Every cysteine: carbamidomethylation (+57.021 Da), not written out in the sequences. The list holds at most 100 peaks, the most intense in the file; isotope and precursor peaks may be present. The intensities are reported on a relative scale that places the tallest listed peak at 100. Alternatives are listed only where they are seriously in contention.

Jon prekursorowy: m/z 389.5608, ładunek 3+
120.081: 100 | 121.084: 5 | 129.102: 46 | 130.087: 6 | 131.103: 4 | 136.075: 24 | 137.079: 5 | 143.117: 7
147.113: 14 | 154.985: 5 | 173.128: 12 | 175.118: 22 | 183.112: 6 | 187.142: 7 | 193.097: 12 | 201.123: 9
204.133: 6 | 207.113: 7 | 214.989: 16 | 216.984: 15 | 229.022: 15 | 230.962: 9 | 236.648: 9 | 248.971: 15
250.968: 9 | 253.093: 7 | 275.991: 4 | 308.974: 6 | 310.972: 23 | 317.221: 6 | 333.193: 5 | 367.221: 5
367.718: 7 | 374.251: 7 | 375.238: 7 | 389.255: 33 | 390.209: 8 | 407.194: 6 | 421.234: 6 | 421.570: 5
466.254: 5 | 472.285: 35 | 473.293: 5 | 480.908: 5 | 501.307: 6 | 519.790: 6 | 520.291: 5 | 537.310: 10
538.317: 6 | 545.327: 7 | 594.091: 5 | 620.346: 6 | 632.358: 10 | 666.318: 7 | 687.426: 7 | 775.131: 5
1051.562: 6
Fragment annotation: 175.12 (y1); 375.24 (y3); 472.29 (y4); 236.65 (y4²⁺); 687.43 (y6); 519.79 (y9²⁺); 333.19 (b3); 120.08 (imm F); 121.08 (imm F+i); 473.29 (y4+i); 520.29 (y9²⁺+i)
Best match: KGFFSKPSLR (high)
Elemental formula: C55H87N15O13
Mass error: -0.2 ppm

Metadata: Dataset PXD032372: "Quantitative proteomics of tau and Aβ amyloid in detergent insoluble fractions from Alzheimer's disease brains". Species sampled: Homo sapiens. Recorded for this sample: material: frontal cortex; clinical group: Alzheimer's disease. The sample was digested using trypsin. Run on Orbitrap Eclipse, fragmented with HCD.